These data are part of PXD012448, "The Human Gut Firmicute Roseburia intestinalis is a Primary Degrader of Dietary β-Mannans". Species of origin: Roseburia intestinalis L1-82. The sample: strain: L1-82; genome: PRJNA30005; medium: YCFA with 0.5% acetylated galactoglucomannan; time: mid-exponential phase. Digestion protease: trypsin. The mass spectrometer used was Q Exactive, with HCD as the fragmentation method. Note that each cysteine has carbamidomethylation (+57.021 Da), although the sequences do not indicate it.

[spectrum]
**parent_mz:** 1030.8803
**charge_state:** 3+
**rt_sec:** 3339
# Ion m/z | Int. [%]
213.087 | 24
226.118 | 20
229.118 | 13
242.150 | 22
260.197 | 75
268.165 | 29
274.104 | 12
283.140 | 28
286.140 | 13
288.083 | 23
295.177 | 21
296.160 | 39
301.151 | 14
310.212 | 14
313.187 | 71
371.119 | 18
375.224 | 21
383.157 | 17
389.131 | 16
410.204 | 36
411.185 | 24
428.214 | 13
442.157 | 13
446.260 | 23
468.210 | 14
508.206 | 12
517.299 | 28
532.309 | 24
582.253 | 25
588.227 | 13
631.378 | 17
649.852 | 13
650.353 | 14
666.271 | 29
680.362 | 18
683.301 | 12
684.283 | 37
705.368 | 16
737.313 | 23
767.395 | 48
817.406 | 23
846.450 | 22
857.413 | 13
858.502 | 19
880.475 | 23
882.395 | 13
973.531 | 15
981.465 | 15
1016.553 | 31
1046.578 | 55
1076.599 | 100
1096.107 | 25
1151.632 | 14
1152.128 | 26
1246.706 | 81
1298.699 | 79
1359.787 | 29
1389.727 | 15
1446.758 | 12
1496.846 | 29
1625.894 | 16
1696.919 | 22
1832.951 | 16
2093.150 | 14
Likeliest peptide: QAIDGDTAQVGPQIAEHLGLPVISYAADIK 0.99
PTMs: none
Molecular formula: C137H220N36O45
Share of listed intensity explained: 72%
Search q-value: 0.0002
Organism: Roseburia intestinalis
Fragment ions:
226.118,internal PQ
229.118,internal ID
242.150,internal QI
260.197,y2
268.165,internal GLP
274.104,internal GDT
283.140,internal GPQ
286.140,internal IDG
288.083,internal DGD
295.177,b3-H2O
296.160,b3-NH3
301.151,internal TAQ
310.212,internal LPV
313.187,b3
375.224,y3
389.131,internal DGDT
410.204,b4-H2O
411.185,b4-NH3
428.214,b4
446.260,y4
468.210,b5-NH3
517.299,y5
582.253,b6-H2O
680.362,y6
683.301,b7-H2O
684.283,b7-NH3
767.395,y7
857.413,b17-H2O²⁺
880.475,y8
882.395,b9-H2O
981.465,b10-H2O
1046.578,y20²⁺
1076.599,y10
1096.107,y21²⁺
1151.632,y22-NH3²⁺
1152.128,y22-NH3²⁺ iso1
1246.706,y12
1359.787,y13
1389.727,y27²⁺
1496.846,y14
1625.894,y15
1696.919,y16